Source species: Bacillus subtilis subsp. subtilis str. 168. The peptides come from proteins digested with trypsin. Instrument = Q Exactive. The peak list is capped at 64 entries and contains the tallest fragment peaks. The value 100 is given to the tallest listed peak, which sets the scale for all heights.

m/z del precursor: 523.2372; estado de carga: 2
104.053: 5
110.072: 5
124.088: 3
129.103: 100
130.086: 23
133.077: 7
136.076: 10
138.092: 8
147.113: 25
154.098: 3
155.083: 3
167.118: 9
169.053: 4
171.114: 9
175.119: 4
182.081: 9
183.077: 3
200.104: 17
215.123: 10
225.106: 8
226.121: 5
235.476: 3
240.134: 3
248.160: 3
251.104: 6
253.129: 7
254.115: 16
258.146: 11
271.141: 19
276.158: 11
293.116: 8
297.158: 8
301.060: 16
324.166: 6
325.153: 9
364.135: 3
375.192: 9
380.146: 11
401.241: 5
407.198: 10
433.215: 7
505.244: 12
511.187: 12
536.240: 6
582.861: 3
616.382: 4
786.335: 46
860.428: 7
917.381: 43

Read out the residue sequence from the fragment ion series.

For precursor m/z 523.2372 and charge 2+: neutral mass 1044.460 Da.

We read the y series from the C-terminus, starting from water plus a proton (19.018):
y1 147.113: +128.095 = K
y2 276.158: +129.045 = E
y3 407.198: +131.040 = M
y4 536.240: +129.042 = E
y6 786.335: +250.095 = a gap that fits C + F, or S + Y (order open)
y7 917.381: +131.046 = M
The last y ion falls 128.09 short of MH+, which corresponds to K

Together the steps give KM[gap 250.095]EMEK, with each open stretch written as its mass.

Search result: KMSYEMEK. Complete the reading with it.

250.095: SY, 250.095 by calculation
Peptide mass: 1044.462 Da (calculated).

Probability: 99%
Peak annotations:
y1 147.113
y2 276.158
y3 407.198
y4 536.240
y6 786.335
y7 917.381
y1-18 129.103
y1-17 130.086
y2-18 258.146
internal SYE 380.146
internal MSYE 511.187
M immonium 104.053
Y immonium 136.076